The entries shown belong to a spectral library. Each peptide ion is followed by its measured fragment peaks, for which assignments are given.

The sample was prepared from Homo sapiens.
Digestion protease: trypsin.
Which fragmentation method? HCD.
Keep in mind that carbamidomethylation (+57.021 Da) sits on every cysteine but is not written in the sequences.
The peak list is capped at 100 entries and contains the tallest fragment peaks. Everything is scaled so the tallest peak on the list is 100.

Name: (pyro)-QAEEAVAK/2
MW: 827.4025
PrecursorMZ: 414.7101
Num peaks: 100
101.072 4 immonium Q
101.108 1 immonium K
102.056 54 immonium E
104.054 8
110.061 2
110.072 2
112.088 2
120.082 4
127.087 16
129.067 2
129.103 36 y1-H2O
130.051 15
130.087 24 y1-NH3
136.076 6
143.118 7 internal-AV-CO
147.114 50 y1
155.082 99 a2
158.093 2
171.114 6 internal-AV
173.093 4 internal-AE-CO
175.120 10
183.077 45 b2
183.114 8
185.093 3
189.088 1
195.077 4
197.130 8
199.109 6
200.140 11 y2-H2O
201.088 7 internal-AE
201.125 6 y2-NH3
213.088 8
215.140 17
218.151 100 y2
227.104 6
231.098 1 internal-EE-CO
235.084 2
241.083 31 internal-EE-H2O
243.135 13
249.638 4
252.111 6
256.130 5
259.094 18 internal-EE
260.199 1
262.141 4
266.115 4
272.173 2
282.146 5 internal-EAV-H2O
284.125 25 a3
288.205 3
300.157 4 internal-EAV
302.727 3
312.121 35 b3
317.220 23 y3
330.132 11 internal-AEE
353.184 1
359.193 6 y7^2+
359.242 6
361.185 3
365.183 5
369.214 2
371.194 2 internal-EAVA
381.155 2
383.194 6
388.257 47 y4
395.157 3
395.206 3
397.210 1
411.191 6
423.153 8 b4-H2O
441.164 21 b4
443.737 3
448.183 3
456.259 4
466.195 2
473.285 9
476.212 3
494.190 4 b5-H2O
496.255 1
498.270 9
499.291 11 y5-H2O
506.683 2
510.196 2
510.234 3
512.201 9 b5
517.301 34 y5
585.302 21
587.245 4
610.322 15
625.295 1
628.333 26 y6-H2O
639.241 5
646.345 17 y6
650.289 6
657.269 1
714.281 5
714.352 6
726.346 2
730.366 1
754.341 7
Estimated confidence: firm

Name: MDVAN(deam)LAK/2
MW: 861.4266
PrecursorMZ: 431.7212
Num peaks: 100
110.072 10
120.081 3
125.071 6
126.055 14
127.087 2
129.103 31 y1-H2O
130.069 5
130.087 15 y1-NH3
136.076 2
143.118 11 internal-VA-CO
145.061 2
147.102 2
147.113 34 y1
149.045 3
153.066 2
156.048 2
157.134 5 internal-LA-CO
171.113 9 internal-VA
173.075 3
174.059 32
175.091 2
175.119 6
185.129 2 internal-LA
185.166 2
187.073 2 internal-AN(deam)
187.108 16 internal-DV-CO
197.129 2
199.072 2
199.181 3
200.140 10 y2-H2O
201.070 63
201.124 12 y2-NH3
202.054 6
208.954 80
210.951 43
215.103 20 internal-DV
218.151 37 y2
219.081 39 a2
229.119 7 internal-N(deam)L
230.049 3
247.075 92 b2
270.147 2
283.165 2
286.140 35 internal-DVA
300.157 34 internal-AN(deam)L
312.156 2
317.221 3
318.923 6
320.920 14
325.189 2
326.983 2
328.151 2
331.235 56 y3
331.273 3
341.018 2
343.016 21
343.200 3
344.979 3
346.144 9 b3
353.184 3
354.204 2
357.179 5
359.030 5
360.029 6
361.027 34
371.192 18 internal-AN(deam)LA
371.233 10
383.158 3
397.172 2
399.226 10 internal-VAN(deam)L
401.168 28 internal-DVAN(deam)
415.184 2
425.243 3
442.267 3
446.262 25 y4
458.253 2
469.228 3
470.264 9
486.255 7
514.253 16
517.300 73 y5
532.255 2
538.309 2
551.324 2
557.295 2
567.273 2
585.287 10
598.360 2
616.368 94 y6
634.344 2
636.313 6
677.440 2
690.381 6
713.388 8 y7-H2O
714.380 5
723.409 7
724.401 2
731.395 100 y7
740.758 2
761.416 2
Estimated confidence: firm

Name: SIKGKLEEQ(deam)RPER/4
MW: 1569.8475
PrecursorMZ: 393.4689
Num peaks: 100
60.045 12 a1
69.070 4
70.066 19 immonium P
72.081 32
84.045 6 immonium E-H2O
84.081 45 immonium K-NH3
86.097 100 immonium L/I
87.056 5
88.106 19
90.095 5
101.108 2 immonium K
102.055 5 immonium E
104.053 4
110.072 14
116.964 4
120.081 7
129.102 52
130.086 5
133.127 20
134.974 16
136.076 8
136.969 11
137.116 6
141.102 4
147.113 7
147.981 4
149.023 2
149.961 4
150.027 5
154.980 8
156.077 2
169.097 2
172.097 5
173.128 95 a2
175.119 11 y1
176.984 2
179.000 96
181.139 4
183.113 2 b2-H2O
185.165 61
186.123 6 internal-KG
197.010 2
197.128 4
201.124 8 b2
201.190 2
213.160 29
249.160 4 b5-NH3^2+
270.187 2
279.160 4 y4^2+
288.197 10
300.217 2
314.216 4 b6^2+
329.950 2
332.988 2
339.183 2
339.434 2
343.683 18 y5^2+
347.961 9
348.960 12
349.084 9
352.960 2
371.710 7 y12^4+
371.962 2 y12^4+ isotope
384.233 2
384.739 13
386.890 5
387.227 5
389.214 4 p-NH3^4+
395.204 2
401.216 8 y3
408.203 18 y6^2+
411.246 2
414.887 11 y10^3+
423.193 5
441.208 4
444.221 2
446.238 5
451.581 6
451.909 33
457.256 6
457.584 89 y11^3+
460.244 10
463.718 5 y7-H2O^2+
472.725 26 y7^2+
477.246 2
495.283 5 y12^3+
514.321 4
524.790 2
529.266 24 y8^2+
532.763 2
540.290 22 y4-NH3
555.320 8
572.322 6
573.328 45
593.314 8 y9^2+
621.331 2
621.824 48 y10^2+
653.374 19
672.397 8
722.515 5
Estimated confidence: firm

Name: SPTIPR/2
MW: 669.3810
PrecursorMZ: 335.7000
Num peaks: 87
110.071 9
120.081 13
129.102 10
130.086 5
136.076 27
147.113 5
149.023 8
157.084 1
157.097 37 a2
157.110 2 y1-H2O
158.091 1 y1-NH3
158.103 1
166.060 3
167.020 4
169.134 5
171.113 5 internal-PT-CO
174.066 9
175.119 19 y1
180.105 2
181.097 1 internal-PT-H2O
183.014 1
183.149 1 internal-IP-CO
183.968 1
185.092 24 b2
187.144 11 internal-TI-CO
197.128 7 internal-TI-H2O
199.107 5 internal-PT
211.144 1 internal-IP
213.087 5
213.992 1
215.139 2 internal-TI
223.155 1
224.103 1
232.003 1
234.123 2
251.150 8
254.160 1 y2-H2O
255.123 1
255.145 12 y2-NH3
255.991 4
262.144 1
267.372 1
268.131 2 b3-H2O
272.171 50 y2
273.137 1
283.144 17
283.173 2 y5-H2O^2+
286.141 2 b3
288.202 1
289.025 2
292.182 59 y5^2+
305.991 2
307.974 1
319.111 2
326.691 6 p-H2O^2+
341.195 2
342.179 1
348.166 4
359.157 1
359.203 36
361.207 1
369.185 1
385.255 22 y3
390.233 2
404.188 1
428.756 1
442.277 2
445.250 2
458.271 2
460.251 2
468.292 9 y4-H2O
485.746 1
486.303 100 y4
494.751 1
496.286 11
505.262 1
506.270 3
507.282 1
517.225 1
526.225 4
544.231 1
553.312 1
556.377 1
565.311 2
583.358 12 y5
627.589 1
663.330 2
Estimated confidence: good

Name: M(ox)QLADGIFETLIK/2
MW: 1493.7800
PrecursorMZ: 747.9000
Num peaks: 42
120.081 9 immonium F
121.099 4
130.086 5 y1-NH3
136.076 7
140.418 4
147.112 12 y1
158.093 5
165.069 54
175.119 8
192.569 5
192.592 7
212.103 14 b2-CH4SO
251.100 6
258.089 8 b2-H2O
259.074 16 b2-NH3
260.196 8 y2
276.100 100 b2
280.130 9
289.192 10
297.154 7
325.186 10 b3-CH4SO
373.281 11 y3
376.223 10
389.185 70 b3
404.218 9
440.260 87
474.327 11 y4
509.997 12
533.278 11
533.457 11
551.280 12
555.051 7
750.435 27 y6
751.426 12
920.541 38 y8
961.505 9
974.270 8
1035.568 46 y9
1090.555 10
1106.604 92 y10
1219.692 60 y11
1406.117 10
Estimated confidence: firm